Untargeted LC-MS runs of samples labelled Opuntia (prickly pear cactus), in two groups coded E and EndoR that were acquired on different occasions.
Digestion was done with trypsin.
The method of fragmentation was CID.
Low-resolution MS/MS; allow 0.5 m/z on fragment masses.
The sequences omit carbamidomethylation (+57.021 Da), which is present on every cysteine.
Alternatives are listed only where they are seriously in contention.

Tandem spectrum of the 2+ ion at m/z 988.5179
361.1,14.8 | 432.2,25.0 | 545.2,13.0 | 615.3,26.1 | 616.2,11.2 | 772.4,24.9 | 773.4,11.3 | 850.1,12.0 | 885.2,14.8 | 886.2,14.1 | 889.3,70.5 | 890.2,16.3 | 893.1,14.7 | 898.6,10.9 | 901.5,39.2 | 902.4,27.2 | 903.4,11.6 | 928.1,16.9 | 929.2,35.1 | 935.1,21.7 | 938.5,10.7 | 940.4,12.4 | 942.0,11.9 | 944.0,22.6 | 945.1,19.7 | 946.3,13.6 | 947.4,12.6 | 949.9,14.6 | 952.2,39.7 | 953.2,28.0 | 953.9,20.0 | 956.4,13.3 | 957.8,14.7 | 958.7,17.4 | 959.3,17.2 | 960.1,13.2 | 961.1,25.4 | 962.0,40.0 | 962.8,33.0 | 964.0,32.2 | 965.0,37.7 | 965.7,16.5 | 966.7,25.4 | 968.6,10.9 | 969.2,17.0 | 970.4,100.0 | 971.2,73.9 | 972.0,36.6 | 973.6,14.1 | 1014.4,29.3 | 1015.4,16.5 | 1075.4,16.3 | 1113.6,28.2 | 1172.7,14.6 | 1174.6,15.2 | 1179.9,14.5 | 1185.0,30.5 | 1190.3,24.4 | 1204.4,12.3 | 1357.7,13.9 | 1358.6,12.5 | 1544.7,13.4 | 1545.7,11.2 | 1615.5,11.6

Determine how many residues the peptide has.
The peptide has 17 residues.

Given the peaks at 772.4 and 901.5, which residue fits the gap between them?
The gap equals 129.1 and corresponds to glutamate (E), which has a residue mass of 129.0.

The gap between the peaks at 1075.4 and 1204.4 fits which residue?
Taking the difference yields 129.0, in agreement with glutamate (E), residue mass 129.0.

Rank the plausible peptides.
VNFEEDDLLENLLATIK
Match confidence: near certain, 99%
Could also be: none

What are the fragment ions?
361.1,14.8 b3 or y3 | 432.2,25.0 y4 | 545.2,13.0 y5 | 615.3,26.1 n/a | 616.2,11.2 n/a | 772.4,24.9 y7 | 773.4,11.3 y7 isotope | 850.1,12.0 n/a | 885.2,14.8 n/a | 886.2,14.1 n/a | 889.3,70.5 n/a | 890.2,16.3 n/a | 893.1,14.7 n/a | 898.6,10.9 n/a | 901.5,39.2 y8 | 902.4,27.2 y8 isotope | 903.4,11.6 n/a | 928.1,16.9 n/a | 929.2,35.1 n/a | 935.1,21.7 n/a | 938.5,10.7 n/a | 940.4,12.4 n/a | 942.0,11.9 n/a | 944.0,22.6 n/a | 945.1,19.7 n/a | 946.3,13.6 n/a | 947.4,12.6 n/a | 949.9,14.6 n/a | 952.2,39.7 n/a | 953.2,28.0 n/a | 953.9,20.0 n/a | 956.4,13.3 n/a | 957.8,14.7 n/a | 958.7,17.4 n/a | 959.3,17.2 n/a | 960.1,13.2 n/a | 961.1,25.4 n/a | 962.0,40.0 b8 | 962.8,33.0 n/a | 964.0,32.2 n/a | 965.0,37.7 n/a | 965.7,16.5 n/a | 966.7,25.4 n/a | 968.6,10.9 n/a | 969.2,17.0 n/a | 970.4,100.0 n/a | 971.2,73.9 n/a | 972.0,36.6 n/a | 973.6,14.1 n/a | 1014.4,29.3 y9 | 1015.4,16.5 y9 isotope | 1075.4,16.3 b9 | 1113.6,28.2 n/a | 1172.7,14.6 n/a | 1174.6,15.2 n/a | 1179.9,14.5 n/a | 1185.0,30.5 n/a | 1190.3,24.4 n/a | 1204.4,12.3 b10 | 1357.7,13.9 y12 | 1358.6,12.5 y12 isotope | 1544.7,13.4 b13 | 1545.7,11.2 b13 isotope | 1615.5,11.6 n/a

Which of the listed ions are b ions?
b8, b9, b10 and b13.

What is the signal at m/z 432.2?
m/z 432.2 corresponds to y4, i.e. the last 4 residues (ATIK), charge 1+.